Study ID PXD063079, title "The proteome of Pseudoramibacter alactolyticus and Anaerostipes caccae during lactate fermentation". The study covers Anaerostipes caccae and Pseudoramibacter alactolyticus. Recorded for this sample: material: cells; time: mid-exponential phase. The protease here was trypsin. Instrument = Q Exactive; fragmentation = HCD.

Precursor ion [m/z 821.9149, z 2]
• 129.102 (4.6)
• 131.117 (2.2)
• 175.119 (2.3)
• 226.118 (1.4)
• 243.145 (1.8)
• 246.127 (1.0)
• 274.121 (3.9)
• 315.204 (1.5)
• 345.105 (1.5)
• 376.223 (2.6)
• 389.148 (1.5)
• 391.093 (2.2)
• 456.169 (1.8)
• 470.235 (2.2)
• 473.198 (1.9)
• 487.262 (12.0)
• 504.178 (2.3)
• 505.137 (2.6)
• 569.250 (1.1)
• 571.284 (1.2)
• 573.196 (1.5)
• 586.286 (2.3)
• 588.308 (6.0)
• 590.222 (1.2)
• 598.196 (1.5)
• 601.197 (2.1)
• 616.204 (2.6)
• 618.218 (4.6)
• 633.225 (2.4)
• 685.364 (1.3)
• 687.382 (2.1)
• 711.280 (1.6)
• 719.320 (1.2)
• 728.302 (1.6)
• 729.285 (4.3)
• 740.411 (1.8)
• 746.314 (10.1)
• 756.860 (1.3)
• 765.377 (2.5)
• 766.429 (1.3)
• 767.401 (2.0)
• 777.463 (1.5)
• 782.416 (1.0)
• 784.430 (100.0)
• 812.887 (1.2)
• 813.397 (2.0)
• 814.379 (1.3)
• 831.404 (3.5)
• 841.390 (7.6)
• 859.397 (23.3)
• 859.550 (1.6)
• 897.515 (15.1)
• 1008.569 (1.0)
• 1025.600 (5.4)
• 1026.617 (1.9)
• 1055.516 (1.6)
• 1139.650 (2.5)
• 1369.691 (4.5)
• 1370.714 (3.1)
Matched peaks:
* 784.430 = y8
* 859.397 = b7
* 897.515 = y9
* 487.262 = y5
* 746.314 = b6
* 841.390 = b7-H2O
* 588.308 = y6
* 1025.600 = y10
* 618.218 = b5
* 1369.691 = y13
* 729.285 = b6-NH3
* 274.121 = b2
* 831.404 = a7
* 505.137 = internal C(+57.02)N(+0.98)DN
* 1139.650 = y11
* 765.377 = y14^2
* 504.178 = b4
* 175.119 = y1
* 391.093 = internal C(+57.02)N(+0.98)D
* 470.235 = y5-NH3
* 601.197 = b5-NH3
* 687.382 = y7
* 813.397 = prec-NH3^2
* 767.401 = y8-NH3
* 473.198 = internal N(+0.98)DNK
* 243.145 = internal NK
* 728.302 = b6-H2O
* 1055.516 = b9
* 345.105 = internal N(+0.98)DN
* 389.148 = b3
* 756.860 = y14-NH3^2
* 685.364 = y13^2
* 766.429 = y8-H2O
* 590.222 = a5
* 571.284 = y6-NH3
* 246.127 = a2
Proposed sequence: IC(+57.02)N(+0.98)DNKIPVTPSGAR
Estimated confidence: very strong, 99%
Also possible: n/a
Modifications: carbamidomethylation on C2 and deamidation on N3; Precursor mass error: +0.5 ppm; Share of listed intensity explained: 85%; Bond coverage: 11 of 14; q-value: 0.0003; Source protein: Putative glycolate oxidase, subunit GlcD (HMP0721_1530, E6MHP5); Protein's organism: Pseudoramibacter alactolyticus; Stretches of unproven order: P11-A14